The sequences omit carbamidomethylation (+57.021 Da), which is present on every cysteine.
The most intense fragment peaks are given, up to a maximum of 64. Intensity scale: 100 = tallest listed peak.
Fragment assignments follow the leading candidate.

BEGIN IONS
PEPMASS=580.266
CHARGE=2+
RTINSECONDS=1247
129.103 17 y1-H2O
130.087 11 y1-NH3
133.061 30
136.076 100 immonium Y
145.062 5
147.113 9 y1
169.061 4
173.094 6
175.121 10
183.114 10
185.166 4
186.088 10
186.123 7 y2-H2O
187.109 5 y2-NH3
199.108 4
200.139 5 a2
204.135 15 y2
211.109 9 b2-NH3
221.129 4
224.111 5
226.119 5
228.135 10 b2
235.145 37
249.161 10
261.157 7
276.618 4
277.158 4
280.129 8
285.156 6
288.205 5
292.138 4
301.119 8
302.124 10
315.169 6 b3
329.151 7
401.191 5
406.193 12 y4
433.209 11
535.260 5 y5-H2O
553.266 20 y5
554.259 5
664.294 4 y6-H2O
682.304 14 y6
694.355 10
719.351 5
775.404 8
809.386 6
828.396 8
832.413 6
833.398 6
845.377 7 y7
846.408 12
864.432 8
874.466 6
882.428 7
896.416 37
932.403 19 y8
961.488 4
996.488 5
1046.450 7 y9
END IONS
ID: LNSYEFSDGK
Confidence: 99%
PTMs: none | Formula: C51H74N12O19 | Calculated mass: 1158.5193 Da | Share of listed intensity explained: 44% | Order taken from the database: S7-D8

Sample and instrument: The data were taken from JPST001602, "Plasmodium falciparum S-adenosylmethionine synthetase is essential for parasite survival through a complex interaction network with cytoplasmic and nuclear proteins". Conditions of this sample: organism: Plasmodium falciparum; strain: NF54; extract: streptavidin pull-down of biotinylated proteins; method: nanoLC-MS/MS Orbitrap Exploris 480 DDA positive mode. Protease used: trypsin. Peptide fragmentation: HCD.